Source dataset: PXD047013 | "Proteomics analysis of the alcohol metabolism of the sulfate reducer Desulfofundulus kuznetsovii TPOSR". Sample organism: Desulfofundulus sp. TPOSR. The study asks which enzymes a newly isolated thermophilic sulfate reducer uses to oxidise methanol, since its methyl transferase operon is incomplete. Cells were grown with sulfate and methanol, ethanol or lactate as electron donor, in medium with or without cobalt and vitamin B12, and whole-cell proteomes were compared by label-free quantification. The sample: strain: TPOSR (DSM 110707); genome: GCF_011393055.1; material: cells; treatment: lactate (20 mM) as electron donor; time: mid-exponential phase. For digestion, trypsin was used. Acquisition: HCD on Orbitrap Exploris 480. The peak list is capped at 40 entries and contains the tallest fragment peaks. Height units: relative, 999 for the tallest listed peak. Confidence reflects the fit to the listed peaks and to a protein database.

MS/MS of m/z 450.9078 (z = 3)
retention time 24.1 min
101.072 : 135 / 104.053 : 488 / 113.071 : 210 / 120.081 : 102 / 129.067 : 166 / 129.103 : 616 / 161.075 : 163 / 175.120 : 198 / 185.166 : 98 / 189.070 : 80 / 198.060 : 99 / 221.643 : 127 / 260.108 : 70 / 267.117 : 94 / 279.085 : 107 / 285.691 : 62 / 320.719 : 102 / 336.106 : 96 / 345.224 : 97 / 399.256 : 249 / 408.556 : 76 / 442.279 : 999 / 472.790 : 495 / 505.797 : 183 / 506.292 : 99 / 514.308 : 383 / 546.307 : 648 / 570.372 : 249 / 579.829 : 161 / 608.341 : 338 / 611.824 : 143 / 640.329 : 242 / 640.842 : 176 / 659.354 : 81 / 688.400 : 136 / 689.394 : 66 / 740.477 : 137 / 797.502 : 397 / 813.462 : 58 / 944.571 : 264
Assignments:
175.120: y1
345.224: y3
442.279: y4
221.643: y4^2+
570.372: y5
285.691: y5^2+
740.477: y7
797.502: y8
399.256: y8^2+
944.571: y9
472.790: y9^2+
546.307: y10^2+
611.824: y11^2+
129.067: b2
260.108: b3
514.308: y10-CH4SO^2+
579.829: y11-CH4SO^2+
101.072: a2
161.075: int(GM-CO)
189.070: int(GM)
279.085: int(MM[Oxidation])
336.106: int(GMM[Oxidation])
104.053: M immonium
120.081: F immonium
Rank 1: AGMM[Oxidation]FGGIKPGLR (near certain)
Monoisotopic mass: 1349.6948 Da; Intensity explained: 69%; Cleavages seen: 9 of 12; Measured neutral mass: 1349.702 Da